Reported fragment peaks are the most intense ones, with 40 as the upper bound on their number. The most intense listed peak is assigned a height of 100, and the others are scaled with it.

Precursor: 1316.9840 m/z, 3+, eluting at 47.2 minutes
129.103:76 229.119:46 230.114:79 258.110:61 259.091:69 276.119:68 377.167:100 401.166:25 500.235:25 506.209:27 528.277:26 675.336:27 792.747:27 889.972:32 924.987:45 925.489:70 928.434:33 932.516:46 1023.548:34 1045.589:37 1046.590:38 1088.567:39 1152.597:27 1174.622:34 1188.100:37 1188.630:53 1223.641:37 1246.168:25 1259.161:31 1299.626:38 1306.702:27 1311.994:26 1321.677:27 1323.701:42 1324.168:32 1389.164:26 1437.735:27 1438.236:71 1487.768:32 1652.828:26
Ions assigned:
b2	229.119
y2-H2O	258.110
y2-NH3	259.091
y2	276.119
y3	377.167
int EEAA	401.166
y4	506.209
b17++	924.987
b17++ 13C	925.489
b8	932.516
b9	1045.589
b9 13C	1046.590
b10	1174.622
First choice: VEIFKSEVIEFGKAAEAPVEEAAAEEVVEEAAAETQE
Assignment confidence: 60%
Observed mass: 3947.930 Da

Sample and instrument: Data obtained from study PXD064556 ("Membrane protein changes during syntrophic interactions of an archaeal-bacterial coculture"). Organisms in this study: Nitratidesulfovibrio vulgaris str. Hildenborough and Methanococcus maripaludis S2. The sample: treatment: monoculture; material: whole cells; medium: CCMA medium, anaerobic, 37 °C; time: stationary phase. The sample was digested using trypsin. Mass spectrometer Orbitrap Exploris 480, fragmentation HCD.